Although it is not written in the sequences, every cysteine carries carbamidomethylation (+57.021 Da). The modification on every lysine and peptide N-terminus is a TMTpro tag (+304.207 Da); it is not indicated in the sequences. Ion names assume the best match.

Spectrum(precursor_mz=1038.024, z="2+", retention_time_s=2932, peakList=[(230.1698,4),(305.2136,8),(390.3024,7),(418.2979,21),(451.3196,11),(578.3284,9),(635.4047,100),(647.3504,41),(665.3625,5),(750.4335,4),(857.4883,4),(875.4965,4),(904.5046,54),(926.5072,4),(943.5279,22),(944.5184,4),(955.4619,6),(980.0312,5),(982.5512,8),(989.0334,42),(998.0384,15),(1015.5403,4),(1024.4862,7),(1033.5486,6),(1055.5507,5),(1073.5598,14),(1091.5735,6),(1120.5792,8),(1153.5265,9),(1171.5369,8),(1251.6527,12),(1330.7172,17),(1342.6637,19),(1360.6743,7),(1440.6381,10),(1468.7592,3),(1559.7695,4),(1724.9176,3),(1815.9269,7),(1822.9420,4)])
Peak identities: 451.3196 y1 | 635.4047 y3 | 750.4335 y4 | 904.5046 y6 | 1033.5486 y7 | 1120.5792 y8 | 1330.7172 y10 | 418.2979 b1 | 578.3284 b2 | 955.4619 b5 | 1171.5369 b7 | 1440.6381 b10 | 1015.5403 y7-H2O | 1559.7695 y12-H3PO4 | 647.3504 b3-H3PO4 | 857.4883 b5-H3PO4 | 944.5184 b6-H3PO4 | 1024.4862 b6-H2O | 1073.5598 b7-H3PO4 | 1153.5265 b7-H2O | 1342.6637 b10-H3PO4 | 390.3024 a1 | 989.0334 precursor-H3PO4^2 | 305.2136 cleaved tag
Rank 1: LCS[+79.9663]PLSEPGDPSK
Reliability: 0.99
Competing matches: -
PTMs: phosphorylation on S3 | Chemical formula: C74[13C]14H146N17[15N]4O31PS | Matched intensity: 79% | Bonds covered: 9 of 12 | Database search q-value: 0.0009 | Protein match: Zinc finger protein 318 (ZNF318, Q5VUA4) | Protein positions: 2187-2199

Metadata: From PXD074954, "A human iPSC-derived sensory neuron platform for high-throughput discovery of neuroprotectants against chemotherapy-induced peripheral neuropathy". Source organism: Homo sapiens. The sample: run type: fraction series; extract: Fe-NTA phosphopeptide enrichment; fraction: 8. Digested with trypsin. Spectra were acquired by HCD fragmentation; the instrument was Orbitrap Ascend.